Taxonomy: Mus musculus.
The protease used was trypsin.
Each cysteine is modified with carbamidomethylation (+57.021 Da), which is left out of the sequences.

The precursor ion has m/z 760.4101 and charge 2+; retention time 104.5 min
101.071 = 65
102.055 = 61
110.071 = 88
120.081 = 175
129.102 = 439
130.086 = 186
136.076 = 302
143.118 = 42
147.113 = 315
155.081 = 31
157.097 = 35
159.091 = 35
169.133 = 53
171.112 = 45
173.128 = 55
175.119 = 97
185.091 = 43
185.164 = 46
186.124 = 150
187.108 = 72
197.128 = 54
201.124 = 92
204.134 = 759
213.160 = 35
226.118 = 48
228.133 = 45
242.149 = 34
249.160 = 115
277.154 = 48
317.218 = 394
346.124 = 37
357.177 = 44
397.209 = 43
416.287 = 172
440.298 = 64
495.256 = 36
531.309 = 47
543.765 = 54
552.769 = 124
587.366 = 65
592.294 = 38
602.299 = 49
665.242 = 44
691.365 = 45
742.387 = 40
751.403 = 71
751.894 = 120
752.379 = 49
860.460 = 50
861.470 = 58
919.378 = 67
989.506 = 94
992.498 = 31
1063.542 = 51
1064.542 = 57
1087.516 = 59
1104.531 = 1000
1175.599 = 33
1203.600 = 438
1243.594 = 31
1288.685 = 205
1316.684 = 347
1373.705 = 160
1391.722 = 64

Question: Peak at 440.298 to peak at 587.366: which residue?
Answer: Here the gap is 147.068, a match for phenylalanine (F) with its residue mass of 147.068.

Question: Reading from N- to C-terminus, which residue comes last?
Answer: Lysine [K].

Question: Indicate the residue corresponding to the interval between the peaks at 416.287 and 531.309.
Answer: Here the gap is 115.022, a match for aspartate (D) with its residue mass of 115.027.

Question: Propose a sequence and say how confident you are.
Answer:
  RLGIFGDTEDVLGK - 99%

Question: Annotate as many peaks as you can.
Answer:
immonium E	102.06
immonium F	120.08
y(1)-H2O+	129.10
y(1)-NH3+	130.09
int. LG-CO	143.12
y(1)+	147.11
int. LG	171.11
int. VL-CO	185.16
y(2)-H2O+	186.12
y(2)-NH3+	187.11
y(2)+	204.13
int. VL	213.16
y(3)+	317.22
int. DTE	346.12
y(4)+	416.29
b(4)+	440.30
b(9)++	495.26
y(5)+	531.31
b(10)-H2O++	543.77
b(10)++	552.77
b(5)+	587.37
b(11)++	602.30
b(7)-NH3+	742.39
p-H2O++	751.40
p-NH3++	751.89
b(8)+	860.46
b(9)+	989.51
b(10)+	1104.53
y(11)-H2O+	1175.60
b(11)+	1203.60
a(12)+	1288.69
b(12)+	1316.68
b(13)+	1373.71

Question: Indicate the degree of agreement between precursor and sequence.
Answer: From the calculated m/z, 760.4094, an error of +0.9 ppm follows.